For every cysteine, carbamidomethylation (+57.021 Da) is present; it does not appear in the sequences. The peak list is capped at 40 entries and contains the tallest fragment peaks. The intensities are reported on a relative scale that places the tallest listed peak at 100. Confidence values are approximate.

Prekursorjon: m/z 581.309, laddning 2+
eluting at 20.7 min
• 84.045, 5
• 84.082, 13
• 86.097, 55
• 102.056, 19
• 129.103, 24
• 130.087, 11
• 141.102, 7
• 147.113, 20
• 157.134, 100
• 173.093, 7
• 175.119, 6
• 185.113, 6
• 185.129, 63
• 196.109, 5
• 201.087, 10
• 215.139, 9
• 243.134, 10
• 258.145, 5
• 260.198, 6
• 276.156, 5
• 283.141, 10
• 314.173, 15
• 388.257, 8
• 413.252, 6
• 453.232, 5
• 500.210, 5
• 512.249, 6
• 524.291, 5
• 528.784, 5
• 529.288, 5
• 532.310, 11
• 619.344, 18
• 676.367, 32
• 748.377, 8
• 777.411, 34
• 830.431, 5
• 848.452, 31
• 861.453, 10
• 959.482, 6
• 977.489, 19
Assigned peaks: 157.13 = a2; 185.13 = b2; 86.10 = imm L/I; 777.41 = y9; 676.37 = y8; 848.45 = y10; 129.10 = y1-H2O; 147.11 = y1; 977.49 = y11; 102.06 = imm E; 619.34 = y7; 314.17 = b3; 84.08 = imm K-NH3; 532.31 = y6; 130.09 = y1-NH3; 201.09 = internal EA; 243.13 = internal LE; 215.14 = internal LE-CO; 388.26 = y4; 173.09 = internal AT; 959.48 = y11-H2O; 260.20 = y2; 258.15 = y6-NH3^2+; 84.05 = imm E-H2O; 830.43 = y10-H2O
First choice: ALEATGSGSGAIK (99%)
PTMs: none
Elemental formula: C48H84N14O19
Calculated mass: 1160.6037 Da
Intensity explained: 85%
Cleavages seen: 9 of 12
Protein: Peptidyl-prolyl cis-trans isomerase (FUG_LOCUS258139, A0A4V6J9D7)
Protein's organism: Gibberella zeae

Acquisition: Taxon: Fusarium graminearum. Peptides were generated by digestion with trypsin. The data come from Q Exactive.